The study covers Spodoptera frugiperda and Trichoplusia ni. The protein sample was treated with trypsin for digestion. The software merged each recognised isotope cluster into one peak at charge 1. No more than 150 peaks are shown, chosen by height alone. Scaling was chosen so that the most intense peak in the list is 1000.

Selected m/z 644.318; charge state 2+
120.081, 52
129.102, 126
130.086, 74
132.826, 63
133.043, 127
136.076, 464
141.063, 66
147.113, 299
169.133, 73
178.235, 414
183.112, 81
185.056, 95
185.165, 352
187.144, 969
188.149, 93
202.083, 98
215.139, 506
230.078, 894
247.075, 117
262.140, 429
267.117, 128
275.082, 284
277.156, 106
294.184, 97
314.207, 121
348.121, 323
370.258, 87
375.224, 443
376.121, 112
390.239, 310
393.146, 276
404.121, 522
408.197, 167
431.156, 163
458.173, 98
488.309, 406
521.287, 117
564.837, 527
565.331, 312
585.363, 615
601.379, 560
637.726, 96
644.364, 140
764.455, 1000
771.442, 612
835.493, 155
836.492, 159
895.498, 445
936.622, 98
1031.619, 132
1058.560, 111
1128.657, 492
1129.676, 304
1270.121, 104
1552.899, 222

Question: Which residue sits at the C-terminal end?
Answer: Lysine, symbol K.

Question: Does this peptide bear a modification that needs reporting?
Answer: The answer is no.

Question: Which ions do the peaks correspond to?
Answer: 129.102 y1-H2O, 130.086 y1-NH3, 136.076 Imm-Y, 147.113 y1, 202.083 a2, 230.078 b2, 262.140 y2, 375.224 y3, 390.239 YLL internal, 393.146 b3, 408.197 MYL internal, 458.173 YMY internal, 488.309 y4, 764.455 y6, 895.498 y7, 1058.560 y8

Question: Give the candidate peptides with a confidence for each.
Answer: DNYMYLLIDK [near certain, 99%]

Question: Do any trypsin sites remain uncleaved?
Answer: None.